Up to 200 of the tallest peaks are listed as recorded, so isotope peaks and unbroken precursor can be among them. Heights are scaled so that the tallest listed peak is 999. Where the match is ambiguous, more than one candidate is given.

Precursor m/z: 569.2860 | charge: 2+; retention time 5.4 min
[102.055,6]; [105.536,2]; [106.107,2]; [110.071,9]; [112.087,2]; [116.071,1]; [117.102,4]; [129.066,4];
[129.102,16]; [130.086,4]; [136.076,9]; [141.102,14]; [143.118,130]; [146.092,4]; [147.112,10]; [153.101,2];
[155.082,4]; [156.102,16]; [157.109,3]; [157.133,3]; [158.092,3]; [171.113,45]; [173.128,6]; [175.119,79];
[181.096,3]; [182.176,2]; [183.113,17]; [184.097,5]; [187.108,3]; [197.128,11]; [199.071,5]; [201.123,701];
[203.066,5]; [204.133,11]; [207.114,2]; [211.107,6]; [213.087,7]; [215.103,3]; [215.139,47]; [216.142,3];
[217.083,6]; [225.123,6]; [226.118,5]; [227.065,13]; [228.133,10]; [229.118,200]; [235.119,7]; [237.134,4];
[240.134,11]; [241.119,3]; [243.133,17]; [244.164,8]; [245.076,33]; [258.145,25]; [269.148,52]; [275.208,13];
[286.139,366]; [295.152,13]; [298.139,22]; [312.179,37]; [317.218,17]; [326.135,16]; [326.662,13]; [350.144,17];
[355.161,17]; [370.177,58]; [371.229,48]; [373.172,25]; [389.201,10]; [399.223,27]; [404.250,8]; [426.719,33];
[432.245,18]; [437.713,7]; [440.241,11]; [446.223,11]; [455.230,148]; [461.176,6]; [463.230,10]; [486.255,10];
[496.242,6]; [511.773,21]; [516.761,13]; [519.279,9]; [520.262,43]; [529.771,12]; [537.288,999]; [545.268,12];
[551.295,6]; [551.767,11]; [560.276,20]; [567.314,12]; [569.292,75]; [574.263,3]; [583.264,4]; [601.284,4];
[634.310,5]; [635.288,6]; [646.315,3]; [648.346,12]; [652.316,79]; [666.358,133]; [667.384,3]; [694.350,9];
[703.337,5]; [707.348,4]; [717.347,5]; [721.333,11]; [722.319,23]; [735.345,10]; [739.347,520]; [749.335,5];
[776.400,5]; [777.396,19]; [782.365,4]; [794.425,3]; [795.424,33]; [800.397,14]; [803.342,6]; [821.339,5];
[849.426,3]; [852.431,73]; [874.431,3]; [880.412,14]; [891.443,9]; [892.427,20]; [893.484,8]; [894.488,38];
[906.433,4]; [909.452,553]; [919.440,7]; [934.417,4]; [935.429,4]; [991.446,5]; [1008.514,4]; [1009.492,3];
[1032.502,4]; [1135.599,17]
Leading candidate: DIGISDPQHR
Conf.: 0.99
Could also be: none in contention
PTMs: none | Chemical formula: C47H76N16O17 | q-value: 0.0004 | Precursor neutral mass: 1136.557 Da
Labelled peaks: y4 537.29, a2 201.12, y8 909.45, y6 739.35, b3 286.14, b2 229.12, y8^2 455.23, internal IG-CO 143.12, y1 175.12, y5 652.32, y7 852.43, y6^2 370.18, a4 371.23, internal IG 171.11, y4-NH3 520.26, y2 312.18, y7^2 426.72, b4 399.22, a3 258.15, internal GISD 373.17, y6-NH3 722.32, y9^2 511.77, y8-NH3 892.43, p-H2O^2 560.28, y2-NH3 295.15, y5^2 326.66, y3 440.24, y6-H2O 721.33, y8-H2O^2 446.22, b5 486.26, immonium H 110.07, y4-H2O 519.28, y8-H2O 891.44, internal DP 213.09, b2-H2O 211.11, y5-NH3 635.29, internal PQ 226.12, y5-H2O 634.31, internal SD 203.07, b6 601.28, y1-H2O 157.11, y1-NH3 158.09, immonium R-NH3 112.09

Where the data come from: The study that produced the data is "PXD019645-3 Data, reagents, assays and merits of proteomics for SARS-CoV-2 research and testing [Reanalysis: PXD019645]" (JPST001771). Sample conditions: material: cells. Enzyme used for proteolysis: trypsin. Acquisition was done on Orbitrap Fusion Lumos.